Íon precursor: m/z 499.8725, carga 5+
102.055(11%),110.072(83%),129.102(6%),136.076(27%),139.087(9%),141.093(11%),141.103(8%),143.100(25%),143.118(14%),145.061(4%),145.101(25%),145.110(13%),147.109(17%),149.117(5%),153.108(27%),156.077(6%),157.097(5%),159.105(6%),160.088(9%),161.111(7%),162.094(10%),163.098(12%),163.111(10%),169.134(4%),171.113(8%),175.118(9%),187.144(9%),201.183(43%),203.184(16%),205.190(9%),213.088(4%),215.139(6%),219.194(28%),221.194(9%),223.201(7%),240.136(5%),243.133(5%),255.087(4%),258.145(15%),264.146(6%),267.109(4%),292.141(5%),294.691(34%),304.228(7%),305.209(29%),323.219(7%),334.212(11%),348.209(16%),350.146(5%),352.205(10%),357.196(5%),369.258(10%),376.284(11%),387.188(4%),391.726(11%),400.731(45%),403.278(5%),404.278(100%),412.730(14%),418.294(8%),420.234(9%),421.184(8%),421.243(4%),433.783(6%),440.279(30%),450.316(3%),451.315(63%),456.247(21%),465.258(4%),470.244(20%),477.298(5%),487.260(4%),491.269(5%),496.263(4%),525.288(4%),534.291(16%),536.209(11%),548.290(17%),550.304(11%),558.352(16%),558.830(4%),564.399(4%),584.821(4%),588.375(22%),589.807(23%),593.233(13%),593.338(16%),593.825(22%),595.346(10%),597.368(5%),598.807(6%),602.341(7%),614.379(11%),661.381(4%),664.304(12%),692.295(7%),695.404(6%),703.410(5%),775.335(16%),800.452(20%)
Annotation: 451.315: y(1) +K(+304.21), 588.375: y(2) +H, 294.691: y(2)++, 703.410: y(3) +D, 352.205: y(3)++, 800.452: y(4) +P, 400.731: y(4)++, 465.258: y(5)++ +E, 550.304: y(7)++ +GL, 593.825: y(8)++ +S, 404.278: b(1) +(+304.21)-V, 558.352: b(3) +PG, 695.404: b(4) +H, 348.209: b(4)++, 412.730: b(5)++ +E, 470.244: b(6)++ +D, 548.290: b(8)++ +GV, 598.807: b(9)++ +T, 391.726: y(4)-H2O++, 456.247: y(5)-H2O++, 584.821: y(8)-H2O++, 589.807: b(9)-H2O++, 376.284: a(1), 496.263: precursor-H2O^5, 129.102: int GV-CO, 143.118: int GL-CO, 145.061: int SG, 157.097: int GV, 171.113: int GL, 187.144: int TI-CO, 213.088: int PD, 215.139: int TI, 240.136: int GVT-H2O, 243.133: int LE, 258.145: int GVT, 267.109: int HE, 292.141: int PGH, 350.146: int PDH, 387.188: int SGLE, 421.184: int PGHE, 536.209: int PGHED, 593.233: int PGHEDG, 102.055: E immonium, 110.072: H immonium, 305.209: whole tag
Rank 1: (+304.21)-VPGHEDGVTISGLEPDHK(+304.21)
Reliability: firm, 99%
Elemental formula: C95[13C]14H175N29[15N]2O35
Monoisotopic mass: 2494.3277 Da
Precursor error: -0.6 ppm
Share of listed intensity explained: 56%
Cleavages seen: 14 of 17
Protein: Tenascin-X (TNXB, P22105)
Protein's organism: Homo sapiens
Order not shown by the fragments: P2-G3, G7-V8, G12-L13

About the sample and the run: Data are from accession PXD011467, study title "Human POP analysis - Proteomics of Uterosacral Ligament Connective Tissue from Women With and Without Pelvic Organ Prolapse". The analysed material came from Homo sapiens. Sample conditions: material: uterosacral ligament connective tissue. Digestion enzyme: trypsin. Acquired on Q Exactive.